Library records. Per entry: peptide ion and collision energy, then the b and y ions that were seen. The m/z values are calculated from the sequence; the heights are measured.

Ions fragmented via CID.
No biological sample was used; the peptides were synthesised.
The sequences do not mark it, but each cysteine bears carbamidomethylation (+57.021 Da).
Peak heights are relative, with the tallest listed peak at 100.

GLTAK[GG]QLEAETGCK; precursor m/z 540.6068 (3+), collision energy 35
171.113 3 b2
272.160 3 b3
297.631 2 y5^2
307.143 1 y2
333.150 5 y6^2
343.198 2 b4
357.201 1 b6^2
364.165 15 y3
397.671 3 y7^2
413.743 6 b7^2
454.213 10 y8^2
465.213 22 y4
478.264 33 b8^2
513.783 11 b9^2
518.242 10 y9^2
578.304 8 b10^2
585.336 5 b5
594.255 18 y5
628.828 9 b11^2
639.311 19 y10^2
657.338 1 b12^2
665.292 38 y6
674.830 22 y11^2
713.394 5 b6
725.354 100 y12^2
737.354 3 b13^2
794.335 14 y7
826.478 3 b7
907.419 3 y8
955.521 2 b8

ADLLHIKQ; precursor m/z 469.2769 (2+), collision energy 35
147.076 28 y1
187.071 9 b2
263.161 9 y4^2
275.171 26 y2
300.155 38 b3
319.703 6 y5^2
376.245 100 y6^2
388.255 30 y3
396.242 7 b7^2
413.239 9 b4
433.758 29 y7^2
525.314 74 y4
550.298 35 b5
638.398 32 y5
663.382 66 b6
751.482 14 y6
791.477 59 b7
866.509 1 y7

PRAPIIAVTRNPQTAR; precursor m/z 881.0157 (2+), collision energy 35
572.315 100 y5
686.358 50 y6
719.456 25 b7
754.439 50 y14^2
758.441 50 b14^2
793.960 100 b15^2
832.489 25 y15^2
842.459 75 y7
1189.716 75 b11

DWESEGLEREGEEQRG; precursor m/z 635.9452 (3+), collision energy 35
302.114 13 b2
360.199 3 y3
431.156 6 b3
480.728 6 y8^2
489.242 4 y4
518.188 2 b4
545.250 6 y9^2
551.744 4 b9^2
601.792 5 y10^2
616.265 4 b10^2
618.284 8 y5
630.302 8 y11^2
647.231 1 b5
675.306 5 y6
694.824 10 y12^2
709.297 4 b12^2
738.340 34 y13^2
773.818 1 b13^2
802.861 100 y14^2
804.348 15 y7
817.336 2 b7
837.848 1 b14^2